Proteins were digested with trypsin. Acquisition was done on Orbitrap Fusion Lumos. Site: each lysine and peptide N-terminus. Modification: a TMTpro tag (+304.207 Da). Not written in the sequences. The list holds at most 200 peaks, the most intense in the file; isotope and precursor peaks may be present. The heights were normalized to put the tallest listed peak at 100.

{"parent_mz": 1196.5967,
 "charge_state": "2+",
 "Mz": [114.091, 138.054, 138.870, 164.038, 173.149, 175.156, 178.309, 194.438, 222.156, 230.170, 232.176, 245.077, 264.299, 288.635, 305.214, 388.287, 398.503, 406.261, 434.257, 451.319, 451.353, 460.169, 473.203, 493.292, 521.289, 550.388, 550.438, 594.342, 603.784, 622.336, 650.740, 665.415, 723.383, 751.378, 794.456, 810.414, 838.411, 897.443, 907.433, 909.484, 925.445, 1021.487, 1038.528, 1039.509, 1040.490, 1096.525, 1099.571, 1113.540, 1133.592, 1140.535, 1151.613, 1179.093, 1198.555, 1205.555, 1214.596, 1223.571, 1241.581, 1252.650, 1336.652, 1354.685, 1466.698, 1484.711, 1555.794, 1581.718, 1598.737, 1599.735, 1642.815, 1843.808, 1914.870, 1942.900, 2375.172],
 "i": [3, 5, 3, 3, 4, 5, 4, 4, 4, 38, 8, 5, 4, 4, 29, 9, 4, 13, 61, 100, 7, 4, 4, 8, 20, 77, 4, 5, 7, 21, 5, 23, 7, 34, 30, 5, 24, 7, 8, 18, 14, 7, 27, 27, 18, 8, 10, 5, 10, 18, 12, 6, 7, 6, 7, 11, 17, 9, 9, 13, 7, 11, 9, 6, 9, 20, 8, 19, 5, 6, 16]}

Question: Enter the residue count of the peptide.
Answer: The peptide has 16 residues.

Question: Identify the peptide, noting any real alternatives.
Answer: ESTESSNTTIEDEDVK
Confidence: 99%

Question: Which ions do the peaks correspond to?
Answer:
451.319 → y1+
550.388 → y2+
665.415 → y3+
794.456 → y4+
909.484 → y5+
1038.528 → y6+
1151.613 → y7+
1252.650 → y8+
434.257 → b1+
521.289 → b2+
622.336 → b3+
751.378 → b4+
838.411 → b5+
925.445 → b6+
1140.535 → b8+
1241.581 → b9+
1598.737 → b12+
1133.592 → y7-H2O+
907.433 → b6-H2O+
1223.571 → b9-H2O+
1336.652 → b10-H2O+
1581.718 → b12-NH3+
406.261 → a1+
493.292 → a2+
594.342 → a3+
723.383 → a4+
810.414 → a5+
897.443 → a6+
245.077 → internal-ED
305.214 → intact tag

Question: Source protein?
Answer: Calcium/calmodulin-dependent protein kinase type II subunit delta (Camk2d, Q6PHZ2), residues 329 to 344.

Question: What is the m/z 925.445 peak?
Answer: For m/z 925.445, the assignment is b6+: the first 6 residues (ESTESS), charge 1+.

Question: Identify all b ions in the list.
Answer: b1, b2, b3, b4, b5, b6, b8, b9 and b12.